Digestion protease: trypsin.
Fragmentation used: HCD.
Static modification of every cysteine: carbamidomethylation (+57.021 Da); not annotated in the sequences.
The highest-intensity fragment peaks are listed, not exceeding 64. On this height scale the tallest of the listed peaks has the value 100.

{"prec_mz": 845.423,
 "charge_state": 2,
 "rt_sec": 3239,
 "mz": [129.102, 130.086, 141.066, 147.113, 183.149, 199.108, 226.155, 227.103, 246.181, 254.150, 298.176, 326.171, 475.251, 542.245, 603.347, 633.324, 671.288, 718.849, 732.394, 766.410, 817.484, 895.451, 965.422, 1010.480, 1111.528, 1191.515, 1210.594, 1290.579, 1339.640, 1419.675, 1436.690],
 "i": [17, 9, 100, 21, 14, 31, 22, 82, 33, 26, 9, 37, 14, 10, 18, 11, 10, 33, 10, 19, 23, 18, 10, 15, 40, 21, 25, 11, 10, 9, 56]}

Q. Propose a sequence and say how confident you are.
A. (+43.01)-PLPEVTDEYKNDVK
Confidence: 99%

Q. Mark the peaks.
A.
129.102 y1-H2O
130.086 y1-NH3
141.066 b1
147.113 y1
199.108 internal PE-CO
226.155 a2
227.103 internal PE
246.181 y2
254.150 b2
326.171 internal PEV
475.251 y4
542.245 internal PEVTD
603.347 y5
671.288 internal PEVTDE
718.849 y12++
766.410 y6
895.451 y7
1010.480 y8
1111.528 y9
1210.594 y10
1339.640 y11
1419.675 y12-NH3
1436.690 y12

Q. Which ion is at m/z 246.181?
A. The peak at m/z 246.181 comes from y2, that is, the last 2 residues (VK), charge 1+.

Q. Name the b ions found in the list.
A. b1 and b2.